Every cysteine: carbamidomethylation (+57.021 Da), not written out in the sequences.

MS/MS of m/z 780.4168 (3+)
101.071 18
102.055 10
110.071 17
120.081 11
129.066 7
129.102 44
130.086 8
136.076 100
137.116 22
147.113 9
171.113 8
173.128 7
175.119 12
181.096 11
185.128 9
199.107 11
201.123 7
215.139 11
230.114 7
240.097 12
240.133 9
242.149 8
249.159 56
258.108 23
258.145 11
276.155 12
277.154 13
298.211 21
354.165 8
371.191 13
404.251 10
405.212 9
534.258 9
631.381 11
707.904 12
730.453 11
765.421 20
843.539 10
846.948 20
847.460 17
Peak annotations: y1 +K (147.113), y2 +E (276.155), y3 +K (404.251), y5 +NL (631.381), y6 +V (730.453), y7 +I (843.539), y12^2+ (707.904), y13^2+ +N[+0.9840] (765.421), y14^2+ +Y (846.948), b2 +YL (277.154), b3 +Q (405.212), b4 +E (534.258), y1-18 (129.102), y1-17 (130.086), y2-18 (258.145), a2 (249.159), int. QE-28 (230.114), int. QE-18 (240.097), int. LQ (242.149), int. QE (258.108), int. LQE (371.191), Q immonium (101.071), E immonium (102.055), Y immonium (136.076)
Candidate peptides:
- YLQEIYN[+0.9840]SNNQKIVNLKEK 0.75
- YLQEIYNSNN[+0.9840]QKIVNLKEK 0.10
- YLQEIYNSN[+0.9840]NQKIVNLKEK 0.05
- YLQEIYNSNNQ[+0.9840]KIVNLKEK 0.05
Too few site-determining ions to place the modification firmly.
From protein: Fibrinogen gamma chain (FGG, P02679); Measured neutral mass: 2338.229 Da

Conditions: The sample comes from Homo sapiens. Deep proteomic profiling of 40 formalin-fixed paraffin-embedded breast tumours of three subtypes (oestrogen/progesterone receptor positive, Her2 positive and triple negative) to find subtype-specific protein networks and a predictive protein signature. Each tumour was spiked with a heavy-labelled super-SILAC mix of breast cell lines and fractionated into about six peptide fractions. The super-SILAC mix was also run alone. Sample details: material: breast tumour tissue (FFPE) spiked with super-SILAC mix. Protease used: trypsin. For these spectra the fragmentation method was HCD.